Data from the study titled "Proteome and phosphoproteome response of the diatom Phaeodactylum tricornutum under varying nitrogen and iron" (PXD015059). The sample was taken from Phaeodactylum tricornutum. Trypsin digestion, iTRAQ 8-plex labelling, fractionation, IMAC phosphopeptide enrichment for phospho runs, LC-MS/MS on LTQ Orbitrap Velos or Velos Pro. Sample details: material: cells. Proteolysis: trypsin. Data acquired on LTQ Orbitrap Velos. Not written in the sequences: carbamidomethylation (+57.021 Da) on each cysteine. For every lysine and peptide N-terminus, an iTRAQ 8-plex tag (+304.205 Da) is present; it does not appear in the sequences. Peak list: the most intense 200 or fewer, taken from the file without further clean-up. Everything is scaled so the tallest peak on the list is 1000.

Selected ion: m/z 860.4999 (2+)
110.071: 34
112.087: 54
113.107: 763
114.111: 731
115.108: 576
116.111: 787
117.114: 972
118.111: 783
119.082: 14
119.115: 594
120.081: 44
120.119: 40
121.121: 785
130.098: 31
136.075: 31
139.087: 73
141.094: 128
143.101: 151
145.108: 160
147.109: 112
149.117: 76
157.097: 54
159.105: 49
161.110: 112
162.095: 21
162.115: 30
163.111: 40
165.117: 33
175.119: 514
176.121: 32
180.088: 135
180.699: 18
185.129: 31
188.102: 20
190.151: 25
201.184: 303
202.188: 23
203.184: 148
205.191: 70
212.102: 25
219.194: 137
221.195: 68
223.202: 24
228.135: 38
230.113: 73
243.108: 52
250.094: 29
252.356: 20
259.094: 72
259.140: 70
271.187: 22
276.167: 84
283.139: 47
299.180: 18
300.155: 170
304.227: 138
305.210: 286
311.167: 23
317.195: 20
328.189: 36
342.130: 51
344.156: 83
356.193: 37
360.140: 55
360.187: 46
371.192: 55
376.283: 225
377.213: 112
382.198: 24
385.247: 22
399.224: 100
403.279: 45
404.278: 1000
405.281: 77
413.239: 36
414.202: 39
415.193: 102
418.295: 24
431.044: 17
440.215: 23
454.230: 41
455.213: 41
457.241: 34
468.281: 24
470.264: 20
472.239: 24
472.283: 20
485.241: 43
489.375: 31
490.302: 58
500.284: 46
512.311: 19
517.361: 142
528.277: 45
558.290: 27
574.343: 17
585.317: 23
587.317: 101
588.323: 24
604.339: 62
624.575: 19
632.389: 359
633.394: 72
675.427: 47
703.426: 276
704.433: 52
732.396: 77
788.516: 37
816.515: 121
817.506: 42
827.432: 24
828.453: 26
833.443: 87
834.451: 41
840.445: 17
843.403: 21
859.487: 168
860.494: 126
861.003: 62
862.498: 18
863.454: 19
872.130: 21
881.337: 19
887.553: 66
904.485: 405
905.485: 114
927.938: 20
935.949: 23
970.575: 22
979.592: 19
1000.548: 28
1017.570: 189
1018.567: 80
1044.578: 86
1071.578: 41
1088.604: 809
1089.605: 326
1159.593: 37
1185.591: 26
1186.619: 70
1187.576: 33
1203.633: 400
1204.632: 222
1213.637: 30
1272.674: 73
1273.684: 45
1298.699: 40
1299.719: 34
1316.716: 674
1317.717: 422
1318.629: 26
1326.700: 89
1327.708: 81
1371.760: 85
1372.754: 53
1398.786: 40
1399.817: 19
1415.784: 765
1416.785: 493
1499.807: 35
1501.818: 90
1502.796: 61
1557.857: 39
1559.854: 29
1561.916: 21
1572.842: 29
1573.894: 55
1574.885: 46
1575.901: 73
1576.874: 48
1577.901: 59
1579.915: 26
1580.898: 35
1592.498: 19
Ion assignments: 112.09 is Imm-R-NH3; 113.11 is reporter; 114.11 is reporter; 115.11 is reporter; 116.11 is reporter; 117.11 is reporter; 118.11 is reporter; 119.12 is reporter; 120.12 is reporter; 121.12 is reporter; 175.12 is y1; 176.12 is y1 isotope; 185.13 is internal AI; 212.10 is internal TQ-H2O; 228.14 is internal NI; 230.11 is internal TQ; 243.11 is internal QN; 259.14 is y2-NH3; 276.17 is y2; 300.16 is internal IDA; 305.21 is intact tag; 344.16 is internal TQN; 356.19 is internal QNI; 360.19 is y3-NH3; 371.19 is internal DAIA; 376.28 is a1; 377.21 is y3; 404.28 is b1; 405.28 is b1 isotope; 413.24 is internal IDAI; 415.19 is internal ATQN; 457.24 is internal TQNI; 472.28 is y4-H2O; 489.38 is a2; 490.30 is y4; 500.28 is y9-H2O++; 517.36 is b2; 587.32 is y5-NH3; 588.32 is y5-NH3 isotope; 604.34 is y5; 632.39 is b3; 633.39 is b3 isotope; 703.43 is b4; 704.43 is b4 isotope; 732.40 is y6; 788.52 is a5; 816.52 is b5; 833.44 is y7; 834.45 is y7 isotope; 860.49 is precursor++; 861.00 is precursor++ isotope; 887.55 is b6; 904.49 is y8; 905.49 is y8 isotope; 970.58 is b7-H2O; 1000.55 is y9-NH3; 1017.57 is y9; 1018.57 is y9 isotope; 1071.58 is y10-NH3; 1088.60 is y10; 1089.61 is y10 isotope; 1186.62 is y11-NH3; 1203.63 is y11; 1204.63 is y11 isotope; 1298.70 is y12-H2O; 1316.72 is y12; 1317.72 is y12 isotope
Match: VIDAIATQNITTR 99%
Modifications: only the fixed ones | Molecular formula: C67[13C]7H130N21[15N]O24 | Calculated mass: 1718.9834 Da | Explained intensity: 70% | Bonds covered: 12 of 12 | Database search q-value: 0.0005 | Protein: Annexin (PTTT1_LOCUS43876, A0A8J9TVY7) | Residues: 46-58 | Neutral mass: 1718.985 Da | Residues whose order the peaks leave open: none